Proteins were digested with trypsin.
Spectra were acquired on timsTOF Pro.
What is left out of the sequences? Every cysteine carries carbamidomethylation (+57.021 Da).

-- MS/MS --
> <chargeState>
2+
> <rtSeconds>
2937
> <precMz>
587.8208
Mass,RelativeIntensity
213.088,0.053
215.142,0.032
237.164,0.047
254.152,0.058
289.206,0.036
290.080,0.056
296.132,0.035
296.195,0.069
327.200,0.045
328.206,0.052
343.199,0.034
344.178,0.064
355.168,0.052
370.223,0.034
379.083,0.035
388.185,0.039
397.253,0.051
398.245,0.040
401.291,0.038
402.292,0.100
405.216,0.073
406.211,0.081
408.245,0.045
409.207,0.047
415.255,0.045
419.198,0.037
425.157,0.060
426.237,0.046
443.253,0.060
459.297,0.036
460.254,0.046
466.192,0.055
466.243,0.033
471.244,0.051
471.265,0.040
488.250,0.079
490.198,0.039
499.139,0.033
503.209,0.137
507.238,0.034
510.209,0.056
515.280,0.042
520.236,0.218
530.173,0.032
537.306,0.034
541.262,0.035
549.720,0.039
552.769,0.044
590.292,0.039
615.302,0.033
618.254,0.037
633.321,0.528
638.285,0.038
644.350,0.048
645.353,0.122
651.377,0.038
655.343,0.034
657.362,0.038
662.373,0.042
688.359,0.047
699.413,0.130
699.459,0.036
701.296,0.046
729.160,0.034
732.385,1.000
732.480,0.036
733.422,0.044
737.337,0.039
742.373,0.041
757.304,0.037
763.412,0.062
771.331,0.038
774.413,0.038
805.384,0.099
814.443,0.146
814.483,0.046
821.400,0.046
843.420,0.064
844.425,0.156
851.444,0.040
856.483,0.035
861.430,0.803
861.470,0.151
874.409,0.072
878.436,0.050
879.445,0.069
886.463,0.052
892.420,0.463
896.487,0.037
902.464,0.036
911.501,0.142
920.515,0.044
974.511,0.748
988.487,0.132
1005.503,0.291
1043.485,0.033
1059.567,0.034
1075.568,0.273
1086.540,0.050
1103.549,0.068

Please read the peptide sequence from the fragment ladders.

The precursor appears at m/z 587.8208 with charge 2+; its neutral mass is 1173.627 Da.

The y series is read from the C-terminus and starts from water plus a proton (19.018):
y ion 405.216: +386.198 = a stretch of undetermined residues
y ion 520.236: +115.020 = D
y ion 633.321: +113.085 = L/I
y ion 732.385: +99.064 = V
y ion 861.430: +129.045 = E
y ion 974.511: +113.081 = L/I
y ion 1075.568: +101.057 = T
Last y ion to whole peptide (MH+): 99.07 = V

Result: VTLEVLD<gap 386.198>, incomplete where a mass is shown. L stands for leucine or isoleucine, which have the same mass.

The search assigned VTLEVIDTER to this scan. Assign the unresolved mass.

TER weighs 386.191, for the gap of 386.198.
Its calculated mass is 1173.624 Da, and the precursor gives 1173.627.

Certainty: 0.99
Ions assigned:
| m/z | ion |
|---|---|
| 296.195 | b3-H2O |
| 388.185 | y3-NH3 |
| 405.216 | y3 |
| 415.255 | a4 |
| 443.253 | b4 |
| 503.209 | y4-NH3 |
| 520.236 | y4 |
| 615.302 | y5-H2O |
| 633.321 | y5 |
| 732.385 | y6 |
| 843.420 | y7-H2O |
| 861.430 | y7 |
| 974.511 | y8 |
| 1075.568 | y9 |